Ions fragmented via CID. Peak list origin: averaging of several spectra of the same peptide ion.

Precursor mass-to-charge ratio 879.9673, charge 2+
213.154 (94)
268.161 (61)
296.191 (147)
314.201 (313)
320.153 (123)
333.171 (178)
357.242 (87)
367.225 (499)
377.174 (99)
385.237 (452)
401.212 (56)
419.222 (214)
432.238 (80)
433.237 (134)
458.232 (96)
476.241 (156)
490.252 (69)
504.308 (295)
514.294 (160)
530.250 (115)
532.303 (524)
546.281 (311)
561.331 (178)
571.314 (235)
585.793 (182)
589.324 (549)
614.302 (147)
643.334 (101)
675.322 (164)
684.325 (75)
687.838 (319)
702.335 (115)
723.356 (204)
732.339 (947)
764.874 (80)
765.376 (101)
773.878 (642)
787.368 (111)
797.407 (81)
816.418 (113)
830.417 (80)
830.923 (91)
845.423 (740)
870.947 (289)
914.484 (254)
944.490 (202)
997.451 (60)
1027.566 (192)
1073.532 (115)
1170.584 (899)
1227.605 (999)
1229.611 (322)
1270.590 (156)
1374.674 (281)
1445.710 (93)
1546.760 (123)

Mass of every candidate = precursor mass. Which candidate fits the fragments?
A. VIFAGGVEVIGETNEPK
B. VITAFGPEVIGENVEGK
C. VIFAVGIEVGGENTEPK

Chosen: B (VITAFGPEVIGENVEGK).

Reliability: 0.99
Annotated peaks: {"333.171": "y3", "432.238": "y4", "546.281": "y5", "675.322": "y6", "732.339": "y7", "845.423": "y8", "944.490": "y9", "1073.532": "y10", "1170.584": "y11", "585.793": "y11++", "1227.605": "y12", "614.302": "y12++", "1374.674": "y13", "687.838": "y13++", "1445.710": "y14", "723.356": "y14++", "1546.760": "y15", "773.878": "y15++", "830.417": "y16++", "213.154": "b2", "314.201": "b3", "385.237": "b4", "532.303": "b5", "589.324": "b6", "914.484": "b9", "1027.566": "b10", "764.874": "y15-H2O++", "765.376": "y15-NH3++", "296.191": "b3-H2O", "367.225": "b4-H2O", "514.294": "b5-H2O", "571.314": "b6-H2O", "797.407": "b8-H2O", "357.242": "a4", "504.308": "a5", "561.331": "a6", "870.947": "prec-H2O++", "320.153": "int. TAF", "377.174": "int. TAFG", "433.237": "int. ITAF", "830.923": "y16++ isotope"}